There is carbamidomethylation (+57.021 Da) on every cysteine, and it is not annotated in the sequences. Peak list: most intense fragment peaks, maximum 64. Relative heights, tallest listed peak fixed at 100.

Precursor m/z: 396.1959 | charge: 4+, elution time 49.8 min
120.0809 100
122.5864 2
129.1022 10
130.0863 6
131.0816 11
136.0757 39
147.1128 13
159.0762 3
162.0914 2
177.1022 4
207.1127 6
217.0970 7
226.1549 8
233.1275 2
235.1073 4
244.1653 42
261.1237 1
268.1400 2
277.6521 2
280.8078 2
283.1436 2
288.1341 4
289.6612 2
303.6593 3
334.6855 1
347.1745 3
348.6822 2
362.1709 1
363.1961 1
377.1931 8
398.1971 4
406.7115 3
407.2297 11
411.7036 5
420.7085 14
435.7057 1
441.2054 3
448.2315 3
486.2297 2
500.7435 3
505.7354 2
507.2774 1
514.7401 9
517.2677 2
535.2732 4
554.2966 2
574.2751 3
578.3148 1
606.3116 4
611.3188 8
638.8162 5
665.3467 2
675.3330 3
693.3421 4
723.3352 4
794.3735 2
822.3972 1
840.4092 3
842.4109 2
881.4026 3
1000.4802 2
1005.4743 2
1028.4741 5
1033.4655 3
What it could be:
#1 FSAPRHGSMGFYPK | 0.99
Mass error: -0.8 ppm
Share of listed intensity explained: 82%
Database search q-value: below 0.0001
Protein match: 60S ribosomal protein L3 (LOC113506956, A0A7E5WYP5)
Position in protein: 6-19
Species: Trichoplusia ni
Residues whose order the peaks leave open: F1-S2, P4-H6
Marked peaks:
| m/z | ion |
|---|---|
| 147.1128 | y1 |
| 244.1653 | y2 |
| 122.5864 | y2^2 |
| 407.2297 | y3 |
| 554.2966 | y4 |
| 277.6521 | y4^2 |
| 611.3188 | y5 |
| 638.8162 | y11^2 |
| 235.1073 | b2 |
| 348.6822 | b6^2 |
| 377.1931 | b7^2 |
| 840.4092 | b8 |
| 420.7085 | b8^2 |
| 280.8078 | b8^3 |
| 486.2297 | b9^2 |
| 1028.4741 | b10 |
| 514.7401 | b10^2 |
| 129.1022 | y1-H2O |
| 130.0863 | y1-NH3 |
| 226.1549 | y2-H2O |
| 217.0970 | b2-H2O |
| 288.1341 | b3-H2O |
| 822.3972 | b8-H2O |
| 411.7036 | b8-H2O^2 |
| 505.7354 | b10-H2O^2 |
| 207.1127 | a2 |
| 1000.4802 | a10 |
| 131.0816 | internal SA-CO |
| 159.0762 | internal SA |
| 233.1275 | internal YP-CO |
| 261.1237 | internal YP |
| 535.2732 | internal PRHGS |
| 120.0809 | imm(F) |
| 136.0757 | imm(Y) |

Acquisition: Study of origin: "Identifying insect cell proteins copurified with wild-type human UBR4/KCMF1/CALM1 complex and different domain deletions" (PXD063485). The specimen is from Trichoplusia ni. The sample: strain: High Five cells; material: purified recombinant human UBR4/KCMF1/CALM1 complex with copurified insect proteins; extract: HisTrap affinity and size-exclusion purification. Proteins were proteolysed with trypsin. Spectra were acquired by HCD fragmentation; the instrument was Orbitrap Exploris 480.